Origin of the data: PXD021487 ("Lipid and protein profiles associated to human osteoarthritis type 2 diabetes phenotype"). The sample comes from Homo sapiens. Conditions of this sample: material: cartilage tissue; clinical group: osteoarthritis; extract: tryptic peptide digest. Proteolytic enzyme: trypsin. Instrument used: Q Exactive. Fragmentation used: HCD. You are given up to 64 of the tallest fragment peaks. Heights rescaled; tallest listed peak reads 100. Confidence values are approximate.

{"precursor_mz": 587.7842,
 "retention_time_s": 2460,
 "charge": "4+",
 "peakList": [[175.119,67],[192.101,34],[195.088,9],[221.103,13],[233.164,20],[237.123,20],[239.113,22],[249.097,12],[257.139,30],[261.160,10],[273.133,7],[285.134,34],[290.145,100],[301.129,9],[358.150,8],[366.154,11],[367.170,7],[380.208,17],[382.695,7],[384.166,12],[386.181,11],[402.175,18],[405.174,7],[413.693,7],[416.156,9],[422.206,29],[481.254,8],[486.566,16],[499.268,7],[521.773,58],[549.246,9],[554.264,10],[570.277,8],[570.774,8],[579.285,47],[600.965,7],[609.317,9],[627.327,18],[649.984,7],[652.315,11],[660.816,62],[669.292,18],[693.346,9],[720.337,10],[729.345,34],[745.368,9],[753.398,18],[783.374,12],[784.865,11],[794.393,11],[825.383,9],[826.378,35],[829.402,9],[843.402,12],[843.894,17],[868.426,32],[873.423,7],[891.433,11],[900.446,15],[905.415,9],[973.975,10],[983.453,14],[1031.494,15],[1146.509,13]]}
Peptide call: YTHFLTQHYDAKPQGRDDR (near certain, 99%)
Modified residues: none; Molecular formula: C103H150N32O32; Cleavages seen: 11 of 18; Protein: Angiogenin (ANG, P03950); Location: 30-48
Peak identities: 175.119 y1, 221.103 int TH-H2O, 233.164 int FL-CO, 237.123 a2, 239.113 int TH, 257.139 int HF-CO, 261.160 int FL, 273.133 int HY-CO, 285.134 int HF, 290.145 y2, 301.129 int HY, 367.170 int TQH, 384.166 b3-H2O, 386.181 int THF, 402.175 b3, 405.174 y3, 413.693 y7-NH3 2+, 416.156 int HYD, 422.206 y7 2+, 486.566 y12 3+, 499.268 int THFL, 521.773 y9 2+, 549.246 b4, 554.264 int PQGRD, 570.277 y10-H2O 2+, 570.774 y10-NH3 2+, 579.285 y10 2+, 660.816 y11 2+, 669.292 int PQGRDD, 720.337 y12-H2O 2+, 729.345 y12 2+, 745.368 b6-H2O, 783.374 precursor 3+, 784.865 y13-NH3 2+, 826.378 y7-NH3, 843.402 y7, 843.894 y14 2+, 873.423 b7-H2O, 891.433 b7, 900.446 y15 2+, 973.975 y16 2+